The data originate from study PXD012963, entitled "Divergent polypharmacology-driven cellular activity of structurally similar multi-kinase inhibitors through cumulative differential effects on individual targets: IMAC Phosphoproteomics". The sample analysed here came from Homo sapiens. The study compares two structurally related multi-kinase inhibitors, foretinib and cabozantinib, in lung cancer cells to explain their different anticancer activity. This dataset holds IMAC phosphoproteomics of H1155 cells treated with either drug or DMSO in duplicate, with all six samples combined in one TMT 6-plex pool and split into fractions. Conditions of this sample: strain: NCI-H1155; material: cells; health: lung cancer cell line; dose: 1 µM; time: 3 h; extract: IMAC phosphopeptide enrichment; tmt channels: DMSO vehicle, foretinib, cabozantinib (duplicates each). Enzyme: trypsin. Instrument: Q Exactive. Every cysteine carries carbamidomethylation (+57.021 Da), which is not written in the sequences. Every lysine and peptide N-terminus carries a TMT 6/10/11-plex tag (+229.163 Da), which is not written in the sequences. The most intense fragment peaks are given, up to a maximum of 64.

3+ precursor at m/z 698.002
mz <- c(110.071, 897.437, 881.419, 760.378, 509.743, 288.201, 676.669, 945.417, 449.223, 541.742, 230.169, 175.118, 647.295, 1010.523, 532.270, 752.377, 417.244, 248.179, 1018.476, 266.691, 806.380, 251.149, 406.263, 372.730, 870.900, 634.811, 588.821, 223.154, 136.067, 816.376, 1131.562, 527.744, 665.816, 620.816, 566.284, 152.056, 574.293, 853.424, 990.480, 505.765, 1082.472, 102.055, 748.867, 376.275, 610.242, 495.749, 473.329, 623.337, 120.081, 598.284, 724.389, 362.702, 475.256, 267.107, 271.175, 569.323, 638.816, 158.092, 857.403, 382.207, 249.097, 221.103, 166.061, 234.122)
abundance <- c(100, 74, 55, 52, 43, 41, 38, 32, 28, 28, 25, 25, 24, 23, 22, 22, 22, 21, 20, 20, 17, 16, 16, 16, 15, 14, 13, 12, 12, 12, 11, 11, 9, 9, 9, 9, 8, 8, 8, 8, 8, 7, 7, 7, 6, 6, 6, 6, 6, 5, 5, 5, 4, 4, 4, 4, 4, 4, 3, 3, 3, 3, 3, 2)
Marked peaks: 175.118 -> y(1) | 288.201 -> y(2) | 417.244 -> y(3) | 532.270 -> y(4) | 647.295 -> y(5) | 760.378 -> y(6) | 897.437 -> y(7) | 449.223 -> y(7) 2+ | 1010.523 -> y(8) | 505.765 -> y(8) 2+ | 574.293 -> y(9) 2+ | 638.816 -> y(10) 2+ | 816.376 -> b(4) | 945.417 -> b(5) | 1082.472 -> b(6) | 541.742 -> b(6) 2+ | 598.284 -> b(7) 2+ | 158.092 -> y(1)-NH3 | 271.175 -> y(2)-NH3 | 623.337 -> b(3)-CH4SO | 752.377 -> b(4)-CH4SO | 881.419 -> b(5)-CH4SO | 1018.476 -> b(6)-CH4SO | 1131.562 -> b(7)-CH4SO | 676.669 -> precursor-CH4SO 3+ | 223.154 -> internal HL-CO | 249.097 -> internal EH-H2O | 251.149 -> internal HL | 267.107 -> internal EH | 102.055 -> immonium E | 110.071 -> immonium H | 120.081 -> immonium F | 230.169 -> tag ion
Hits:
- M(ox)FYEEHLHLDDEIR [0.99]
PTMs: oxidation on M1
Elemental formula: C90[13C]4H139N22[15N]O29S
Calculated monoisotopic mass: 2090.9934 Da
Bonds covered: 10 of 13
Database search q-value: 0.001
Protein match: Acireductone dioxygenase (ADI1, Q9BV57)
Location: 83-96
Species: Homo sapiens
Measured neutral mass: 2090.984 Da